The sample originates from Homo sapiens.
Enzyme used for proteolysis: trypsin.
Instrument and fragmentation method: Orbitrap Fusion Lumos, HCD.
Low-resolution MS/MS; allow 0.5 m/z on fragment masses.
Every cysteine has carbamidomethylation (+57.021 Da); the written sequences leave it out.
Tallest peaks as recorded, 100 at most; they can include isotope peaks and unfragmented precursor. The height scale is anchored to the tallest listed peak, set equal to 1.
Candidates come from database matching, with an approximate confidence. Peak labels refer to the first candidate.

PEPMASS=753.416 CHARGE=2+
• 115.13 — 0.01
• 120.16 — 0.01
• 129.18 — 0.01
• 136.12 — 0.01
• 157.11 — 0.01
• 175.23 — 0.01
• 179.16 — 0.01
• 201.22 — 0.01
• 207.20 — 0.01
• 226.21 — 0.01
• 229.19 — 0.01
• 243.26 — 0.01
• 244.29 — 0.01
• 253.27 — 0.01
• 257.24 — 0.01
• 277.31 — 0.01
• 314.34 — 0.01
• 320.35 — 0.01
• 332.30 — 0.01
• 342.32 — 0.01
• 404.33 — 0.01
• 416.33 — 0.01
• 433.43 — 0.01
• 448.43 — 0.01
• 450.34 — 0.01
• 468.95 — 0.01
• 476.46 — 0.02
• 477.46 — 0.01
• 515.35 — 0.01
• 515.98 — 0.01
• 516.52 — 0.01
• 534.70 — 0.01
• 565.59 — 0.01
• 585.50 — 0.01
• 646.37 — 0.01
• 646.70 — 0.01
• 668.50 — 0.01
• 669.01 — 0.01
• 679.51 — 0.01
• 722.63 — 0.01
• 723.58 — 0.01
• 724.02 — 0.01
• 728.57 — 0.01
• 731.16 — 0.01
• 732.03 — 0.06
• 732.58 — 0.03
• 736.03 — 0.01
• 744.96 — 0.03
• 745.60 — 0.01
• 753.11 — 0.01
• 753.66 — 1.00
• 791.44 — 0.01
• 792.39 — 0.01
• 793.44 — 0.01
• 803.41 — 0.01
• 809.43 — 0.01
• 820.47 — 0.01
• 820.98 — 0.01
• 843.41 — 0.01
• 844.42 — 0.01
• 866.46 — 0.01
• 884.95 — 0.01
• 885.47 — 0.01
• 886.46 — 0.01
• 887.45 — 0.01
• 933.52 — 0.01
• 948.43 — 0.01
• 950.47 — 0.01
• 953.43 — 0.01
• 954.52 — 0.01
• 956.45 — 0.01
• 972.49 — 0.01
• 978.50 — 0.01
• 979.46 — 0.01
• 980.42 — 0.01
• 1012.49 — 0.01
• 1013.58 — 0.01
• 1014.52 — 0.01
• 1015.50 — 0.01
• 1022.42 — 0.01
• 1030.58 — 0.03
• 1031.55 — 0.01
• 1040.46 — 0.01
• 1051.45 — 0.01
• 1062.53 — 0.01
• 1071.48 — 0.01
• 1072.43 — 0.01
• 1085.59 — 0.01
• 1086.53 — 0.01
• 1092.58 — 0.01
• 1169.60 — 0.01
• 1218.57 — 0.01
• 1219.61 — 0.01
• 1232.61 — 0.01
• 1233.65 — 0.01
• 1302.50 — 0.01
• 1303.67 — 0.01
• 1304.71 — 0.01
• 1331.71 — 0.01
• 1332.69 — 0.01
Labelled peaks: [(175.23, "y(1)"), (933.52, "y(8)"), (1030.58, "y(9)"), (515.98, "y(9)++"), (207.20, "b(1)"), (476.46, "b(3)"), (885.47, "b(7)"), (972.49, "b(8)"), (1085.59, "b(9)"), (1232.61, "b(10)"), (1331.71, "b(11)"), (157.11, "y(1)-H2O"), (257.24, "y(2)-NH3"), (404.33, "y(3)-NH3"), (1013.58, "y(9)-NH3"), (1169.60, "y(10)-NH3"), (954.52, "b(8)-H2O"), (179.16, "a(1)"), (120.16, "immonium F"), (136.12, "immonium Y"), (477.46, "b(3) isotope"), (1014.52, "y(9)-NH3 isotope"), (1031.55, "y(9) isotope"), (1086.53, "b(9) isotope"), (1233.65, "b(10) isotope"), (1332.69, "b(11) isotope")]
Likeliest peptide: (carb)-YLRPPNTSLFVR, 85% or none of these, 15%
Elemental formula: C69H108N20O18 | Monoisotopic mass: 1504.8150 Da | Share of listed intensity explained: 10% | Cleavages seen: 8 of 11 | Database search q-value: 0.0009 | Precursor neutral mass: 1504.817 Da | Stretches of unproven order: L2-R3, P5-T7